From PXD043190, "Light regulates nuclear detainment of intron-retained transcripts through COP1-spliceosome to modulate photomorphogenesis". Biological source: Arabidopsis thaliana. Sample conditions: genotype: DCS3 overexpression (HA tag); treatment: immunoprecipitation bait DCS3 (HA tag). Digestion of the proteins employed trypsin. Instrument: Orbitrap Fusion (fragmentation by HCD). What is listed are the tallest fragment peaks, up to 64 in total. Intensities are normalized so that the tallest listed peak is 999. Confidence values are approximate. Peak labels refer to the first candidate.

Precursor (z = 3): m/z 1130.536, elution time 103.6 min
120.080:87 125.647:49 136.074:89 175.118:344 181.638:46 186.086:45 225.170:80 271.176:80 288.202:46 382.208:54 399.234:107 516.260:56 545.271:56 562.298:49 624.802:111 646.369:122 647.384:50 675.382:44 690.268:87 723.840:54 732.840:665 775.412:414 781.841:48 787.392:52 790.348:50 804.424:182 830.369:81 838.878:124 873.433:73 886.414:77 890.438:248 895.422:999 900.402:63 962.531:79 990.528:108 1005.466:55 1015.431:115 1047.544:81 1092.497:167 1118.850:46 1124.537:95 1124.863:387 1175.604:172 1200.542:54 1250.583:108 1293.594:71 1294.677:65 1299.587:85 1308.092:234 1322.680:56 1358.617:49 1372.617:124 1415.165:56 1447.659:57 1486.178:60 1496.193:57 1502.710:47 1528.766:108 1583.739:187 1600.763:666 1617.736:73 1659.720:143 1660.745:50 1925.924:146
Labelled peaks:
  175.118 y1 +R
  288.202 y2 +L
  646.369 y5 +INM
  775.412 y6 +E
  890.438 y7 +D
  1005.466 y8 +D
  1092.497 y9 +S
  624.802 y10 2+ +R
  732.840 y12 2+ +SE
  790.348 y13 2+ +D
  838.878 y14 2+ +P
  895.422 y15 2+ +L
  1200.542 y20 2+
  1293.594 y22 2+ +SV
  1496.193 y25 2+ +YLE
  399.234 b3 +RLE
  562.298 b4 +Y
  675.382 b5 +L
  804.424 b6 +E
  990.528 b8 +SV
  1047.544 b9 +G
  1175.604 b10 +Q
  1322.680 b11 +F
  1600.763 b13 +YD
  1925.924 b16 +LPD
  1250.583 b21 2+
  1308.092 b22 2+ +D
  1372.617 b23 2+ +E
  1486.178 b25 2+ +IN
  271.176 y2-NH3
  516.260 y4-NH3
  1447.659 y12-NH3
  723.840 y12-H2O 2+
  781.841 y13-NH3 2+
  1659.720 y14-NH3
  830.369 y14-NH3 2+
  886.414 y15-H2O 2+
  382.208 b3-NH3
  545.271 b4-NH3
  787.392 b6-NH3
  1583.739 b13-NH3
  1299.587 b22-NH3 2+
  647.384 a5
  962.531 a8
  1294.677 a11
  1124.537 precursor-H2O 3+
  1124.863 precursor-NH3 3+
  186.086 internal GQ
  120.080 immonium F
  136.074 immonium Y
Match: RLEYLESVGQFYDLPDSERSDDEINMLR
Reliability: very strong
Matched intensity: 89%
Cleavages seen: 21 of 27
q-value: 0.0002
Protein's organism: Arabidopsis thaliana
Observed mass: 3388.586 Da
Order not fixed by the main ion series: R1-E3, S7-V8, Y12-D13, S17-E18, I24-N25